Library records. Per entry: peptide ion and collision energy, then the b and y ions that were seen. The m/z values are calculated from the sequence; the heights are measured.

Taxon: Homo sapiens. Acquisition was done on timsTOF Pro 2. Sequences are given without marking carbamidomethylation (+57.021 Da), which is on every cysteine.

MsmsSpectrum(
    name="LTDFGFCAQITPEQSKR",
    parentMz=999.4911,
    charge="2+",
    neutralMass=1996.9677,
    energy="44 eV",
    masses=np.array([518.30,534.26,681.32,744.40,841.35,845.45,912.39,958.53,1040.45,1086.59,1157.63,1254.58,1317.66]),
    heights=np.array([21.4,67.9,100.0,80.4,78.6,92.9,39.3,39.3,42.8,73.2,17.9,39.3,82.1]),
    ion=["y_4","b_5","b_6","y_6","b_7","y_7","b_8","y_8","b_9","y_9","y_10","b_11","y_11"]
)

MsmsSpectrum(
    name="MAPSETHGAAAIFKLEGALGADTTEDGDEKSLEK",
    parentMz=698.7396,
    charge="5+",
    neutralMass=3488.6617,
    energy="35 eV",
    masses=np.array([387.17,424.72,453.23,476.27,510.75,516.21,569.27,575.27,625.79,733.41,797.86,848.44,854.40,905.46,982.95,1012.52,1020.48,1137.54,1149.53,1250.57,1594.71]),
    heights=np.array([9.6,69.2,25.0,73.1,49.0,10.6,52.9,100.0,25.0,24.0,35.6,9.6,31.7,20.2,26.0,10.6,10.6,20.2,36.5,24.0,9.6]),
    ion=["b_4","y_7 2+","y_8 2+","y_4","y_9 2+","b_5","b_12 2+","y_10 2+","y_11 2+","y_6","y_15 2+","y_7","y_16 2+","y_8","y_19 2+","b_21 2+","y_9","b_12","y_10","y_11","y_15"]
)

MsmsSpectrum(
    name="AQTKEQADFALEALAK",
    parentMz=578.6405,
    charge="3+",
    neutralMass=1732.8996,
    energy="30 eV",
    masses=np.array([301.15,331.23,358.22,402.27,436.71,531.31,558.29,644.40,653.34,686.35,715.43,717.39,757.38,767.91,862.50,872.41,977.53,1176.63]),
    heights=np.array([73.9,72.9,50.4,100.0,39.6,72.1,9.9,54.1,36.9,30.6,39.6,9.0,50.4,54.9,20.7,9.9,28.8,21.6]),
    ion=["b_3","y_3","y_7 2+","y_4","b_8 2+","y_5","b_5","y_6","y_12 2+","b_6","y_7","y_13 2+","b_7","y_14 2+","y_8","b_8","y_9","y_11"]
)

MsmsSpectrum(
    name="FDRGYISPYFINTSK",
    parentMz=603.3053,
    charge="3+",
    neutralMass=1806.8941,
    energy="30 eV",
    masses=np.array([419.20,449.24,468.73,485.26,550.26,562.32,639.29,709.39,737.36,752.37,839.40,872.45,969.50,1169.62]),
    heights=np.array([69.7,74.2,100.0,71.2,33.3,59.1,98.5,43.9,16.7,34.8,92.4,16.7,15.1,33.3]),
    ion=["b_3","y_4","b_8 2+","y_8 2+","b_9 2+","y_5","b_5","y_6","b_12 2+","b_6","b_7","y_7","y_8","y_10"]
)

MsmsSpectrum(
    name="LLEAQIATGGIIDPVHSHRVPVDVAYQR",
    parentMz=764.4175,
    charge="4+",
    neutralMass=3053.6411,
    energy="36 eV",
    masses=np.array([227.18,356.22,427.26,466.24,474.25,537.28,555.31,601.84,636.35,668.40,670.37,713.88,739.43,751.37,782.41,840.48,850.44,880.47,927.00,937.98,947.49,954.53,994.53,1046.56,1051.07,1054.58,1079.58,1108.09,1158.61,1194.13,1250.67]),
    heights=np.array([21.1,65.0,62.2,6.1,29.4,30.0,83.3,11.7,82.2,37.8,51.1,57.2,22.2,46.7,64.5,31.1,5.6,100.0,12.2,35.5,25.6,13.3,61.1,27.8,13.3,12.8,21.7,94.4,80.0,37.8,27.8]),
    ion=["b_2","b_3","b_4","y_3","y_8 2+","y_4","b_5","y_10 2+","y_5","b_6","y_11 2+","y_12 2+","b_7","y_6","y_13 2+","b_8","y_7","y_15 2+","b_18 2+","y_16 2+","y_8","b_10","y_17 2+","y_9","y_18 2+","b_20 2+","y_19 2+","y_20 2+","y_21 2+","y_22 2+","y_23 2+"]
)

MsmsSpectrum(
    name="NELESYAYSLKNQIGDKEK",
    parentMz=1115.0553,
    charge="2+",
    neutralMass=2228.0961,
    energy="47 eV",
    masses=np.array([404.25,576.30,689.38,931.48,970.42,1259.70,1493.80]),
    heights=np.array([81.5,100.0,48.1,59.3,81.5,64.8,46.3]),
    ion=["y_3","y_5","y_6","y_8","b_8","y_11","y_13"]
)

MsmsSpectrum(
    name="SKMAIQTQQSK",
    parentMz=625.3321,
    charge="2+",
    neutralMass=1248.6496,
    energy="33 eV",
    masses=np.array([234.14,347.17,362.20,418.21,490.26,531.30,591.31,659.35,719.37,832.45,888.46,903.49,1016.52,1034.53]),
    heights=np.array([73.3,60.4,25.9,46.6,27.6,24.1,35.4,36.2,68.1,72.4,9.5,100.0,34.5,51.7]),
    ion=["y_2","b_3","y_3","b_4","y_4","b_5","y_5","b_6","y_6","y_7","b_8","y_8","b_9","y_9"]
)

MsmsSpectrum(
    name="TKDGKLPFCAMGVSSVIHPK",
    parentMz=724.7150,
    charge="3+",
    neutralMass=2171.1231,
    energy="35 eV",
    masses=np.array([381.22,384.22,444.25,524.27,530.29,559.79,563.31,593.38,625.31,643.38,653.82,680.41,703.35,716.86,767.44,866.51,923.53,972.00,1047.53,1054.57,1118.57,1125.61,1249.61,1285.64,1405.70,1432.71,1529.76]),
    heights=np.array([37.6,50.4,60.5,34.9,13.8,23.9,22.9,36.7,46.8,9.2,68.8,10.1,34.9,51.4,100.0,22.0,53.2,23.9,34.9,23.9,19.3,31.2,39.5,19.3,25.7,9.2,22.0]),
    ion=["y_3","y_7 2+","b_8 2+","b_9 2+","b_5","b_10 2+","y_11 2+","y_5","b_11 2+","b_6","b_12 2+","y_6","b_13 2+","y_13 2+","y_7","y_8","y_9","y_18 2+","b_9","y_10","b_10","y_11","b_11","y_12","b_13","y_13","y_14"]
)

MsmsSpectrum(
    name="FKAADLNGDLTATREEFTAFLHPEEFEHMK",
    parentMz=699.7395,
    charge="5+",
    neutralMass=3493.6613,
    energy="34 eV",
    masses=np.array([276.17,523.73,533.27,544.25,592.26,646.36,691.32,722.34,817.42,820.37,881.92,932.45,949.41,1046.46,1183.52]),
    heights=np.array([16.7,90.0,45.0,75.0,100.0,80.0,16.7,96.7,36.7,18.3,48.3,43.3,33.3,18.3,18.3]),
    ion=["b_2","y_8 2+","b_5","y_4","y_9 2+","b_6","y_5","y_11 2+","b_8","y_6","y_14 2+","b_9","y_7","y_8","y_9"]
)